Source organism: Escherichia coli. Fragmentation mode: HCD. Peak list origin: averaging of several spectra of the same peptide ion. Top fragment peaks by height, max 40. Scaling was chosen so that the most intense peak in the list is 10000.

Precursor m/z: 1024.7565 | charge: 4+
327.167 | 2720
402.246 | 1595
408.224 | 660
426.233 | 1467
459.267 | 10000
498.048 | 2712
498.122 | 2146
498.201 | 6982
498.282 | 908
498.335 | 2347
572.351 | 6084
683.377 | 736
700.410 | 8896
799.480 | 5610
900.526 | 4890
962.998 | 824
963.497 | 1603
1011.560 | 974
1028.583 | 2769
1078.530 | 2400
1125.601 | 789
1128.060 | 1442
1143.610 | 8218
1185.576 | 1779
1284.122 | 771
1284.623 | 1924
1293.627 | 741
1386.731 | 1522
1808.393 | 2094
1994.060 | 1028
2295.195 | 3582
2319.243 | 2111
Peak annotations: y3 = 402.25; y4 = 459.27; y5 = 572.35; y6 = 700.41; y7 = 799.48; y8 = 900.53; y9 = 1028.58; y10 = 1143.61; y13 = 1386.73; y6-NH3 = 683.38; y9-NH3 = 1011.56; y10-H2O = 1125.60
ID: E(pyro)TTPTTVN(deam)GGTVHFKGEVVNAAC(cam)AVDAGSVDQTVQLGQVR (prob. 50%) or E(pyro)TTPTTVNGGTVHFKGEVVN(deam)AAC(cam)AVDAGSVDQTVQLGQVR (prob. 10%)
Same sequence; the site is what is uncertain.